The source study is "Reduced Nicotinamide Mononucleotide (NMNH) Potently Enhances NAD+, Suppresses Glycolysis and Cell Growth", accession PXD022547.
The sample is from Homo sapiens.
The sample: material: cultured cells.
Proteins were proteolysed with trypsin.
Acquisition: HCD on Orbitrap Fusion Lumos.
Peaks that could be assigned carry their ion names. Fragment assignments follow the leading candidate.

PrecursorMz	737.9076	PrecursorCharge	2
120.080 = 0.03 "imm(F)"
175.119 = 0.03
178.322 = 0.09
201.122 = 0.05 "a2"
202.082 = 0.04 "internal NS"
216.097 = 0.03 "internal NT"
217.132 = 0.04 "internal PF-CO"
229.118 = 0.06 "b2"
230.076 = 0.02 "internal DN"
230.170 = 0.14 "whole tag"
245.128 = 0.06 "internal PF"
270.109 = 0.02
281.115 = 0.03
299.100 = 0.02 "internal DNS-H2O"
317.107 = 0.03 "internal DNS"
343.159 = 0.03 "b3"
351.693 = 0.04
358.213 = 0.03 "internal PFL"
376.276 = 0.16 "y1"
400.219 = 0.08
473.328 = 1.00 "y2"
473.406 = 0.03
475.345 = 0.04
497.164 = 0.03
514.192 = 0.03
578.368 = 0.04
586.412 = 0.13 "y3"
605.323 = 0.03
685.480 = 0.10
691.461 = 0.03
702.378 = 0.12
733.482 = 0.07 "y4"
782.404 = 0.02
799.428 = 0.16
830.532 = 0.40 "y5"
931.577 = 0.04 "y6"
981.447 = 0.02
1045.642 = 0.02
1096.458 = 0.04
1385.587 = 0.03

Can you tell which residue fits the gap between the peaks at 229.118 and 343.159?
The difference is 114.041, which corresponds to asparagine (N), residue mass 114.043.

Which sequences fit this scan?
1. IDNSNTPFLPK(+229.16) (confidence 0.99)

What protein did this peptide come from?
Exosome complex component 10 (EXOSC10, Q01780), residues 191 to 201.

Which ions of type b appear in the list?
b2 and b3.

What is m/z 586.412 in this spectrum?
At m/z 586.412 the ion is y3, which denotes the last 3 residues (LPK), charge 1+.